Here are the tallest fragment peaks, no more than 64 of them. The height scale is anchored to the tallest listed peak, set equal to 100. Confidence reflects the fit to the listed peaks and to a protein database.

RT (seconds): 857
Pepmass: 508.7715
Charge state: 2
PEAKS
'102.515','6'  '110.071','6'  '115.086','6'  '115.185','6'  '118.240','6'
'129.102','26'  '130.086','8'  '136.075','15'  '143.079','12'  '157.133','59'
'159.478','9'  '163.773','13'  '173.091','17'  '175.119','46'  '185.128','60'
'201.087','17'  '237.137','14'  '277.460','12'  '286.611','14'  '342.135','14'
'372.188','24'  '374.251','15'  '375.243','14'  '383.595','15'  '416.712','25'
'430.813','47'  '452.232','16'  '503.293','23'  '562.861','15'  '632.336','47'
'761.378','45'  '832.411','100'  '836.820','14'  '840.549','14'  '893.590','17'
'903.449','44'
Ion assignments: y1 = 175.119 | y3 = 374.251 | y4 = 503.293 | y5 = 632.336 | y6 = 761.378 | y7 = 832.411 | y7 2+ = 416.712 | y8 = 903.449 | y8 2+ = 452.232 | b2 = 185.128 | y6-H2O 2+ = 372.188 | a2 = 157.133 | internal-AA-CO = 115.086 | internal-AA = 143.079 | internal-AE-CO = 173.091 | internal-AE = 201.087
Candidate: LAAEEEAKR
Confidence: confident, 99%
Modifications: none
Formula: C42H73N13O16
Monoisotopic mass: 1015.5298 Da
Stretches of unproven order: A7-K8

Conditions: Sample details: run type: standard. Fragmentation by HCD. The sample consists of synthetic peptides.